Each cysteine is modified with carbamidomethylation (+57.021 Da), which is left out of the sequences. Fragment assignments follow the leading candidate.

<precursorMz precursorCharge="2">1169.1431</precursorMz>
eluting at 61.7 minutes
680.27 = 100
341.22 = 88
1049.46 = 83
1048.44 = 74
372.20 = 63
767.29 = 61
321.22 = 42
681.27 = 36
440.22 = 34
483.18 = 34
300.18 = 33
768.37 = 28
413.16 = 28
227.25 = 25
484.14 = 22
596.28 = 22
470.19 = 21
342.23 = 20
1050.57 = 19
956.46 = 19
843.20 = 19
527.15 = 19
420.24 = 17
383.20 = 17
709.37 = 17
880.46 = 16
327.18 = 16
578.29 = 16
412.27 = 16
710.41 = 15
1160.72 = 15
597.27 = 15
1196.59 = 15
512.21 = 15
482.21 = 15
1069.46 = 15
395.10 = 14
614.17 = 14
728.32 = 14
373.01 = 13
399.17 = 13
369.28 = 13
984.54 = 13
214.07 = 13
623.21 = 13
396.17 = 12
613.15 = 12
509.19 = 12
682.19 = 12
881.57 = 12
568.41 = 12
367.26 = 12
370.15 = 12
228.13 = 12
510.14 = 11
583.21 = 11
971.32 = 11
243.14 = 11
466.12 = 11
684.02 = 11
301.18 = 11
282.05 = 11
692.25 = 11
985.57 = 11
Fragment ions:
- 321.22: y(3)+
- 420.24: y(4)+
- 583.21: y(5)+
- 680.27: y(6)+
- 767.29: y(7)+
- 880.46: y(8)+
- 1048.44: y(10)+
- 227.25: b(2)+
- 341.22: b(3)+
- 440.22: b(4)+
- 527.15: b(5)+
- 614.17: b(6)+
- 984.54: b(10)+
- 509.19: b(5)-H2O+
- 596.28: b(6)-H2O+
- 709.37: b(7)-H2O+
- 412.27: a(4)+
- 956.46: a(10)+
- 681.27: y(6)+ isotope
- 768.37: y(7)+ isotope
Call: IINVSSISGLTGFPALSPYVSSK
Estimated confidence: almost certain
Modified residues: none
Mass error: +3.8 ppm
Intensity explained: 46%
Bonds covered: 13 of 22
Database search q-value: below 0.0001
Species: Bacillus subtilis

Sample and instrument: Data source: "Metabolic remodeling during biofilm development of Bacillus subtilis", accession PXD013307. The sample comes from Bacillus subtilis subsp. subtilis NCIB 3610 = ATCC 6051 = DSM 10. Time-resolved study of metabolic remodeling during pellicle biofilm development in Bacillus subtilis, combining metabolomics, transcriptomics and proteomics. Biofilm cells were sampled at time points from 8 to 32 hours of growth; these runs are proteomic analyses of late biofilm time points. Recorded for this sample: strain: NCIB 3610; material: pellicle biofilm cells; time: 28 h. Cleaved with trypsin. MS/MS fragmentation: HCD. Fragment masses are of low resolution, good to about 0.5 m/z.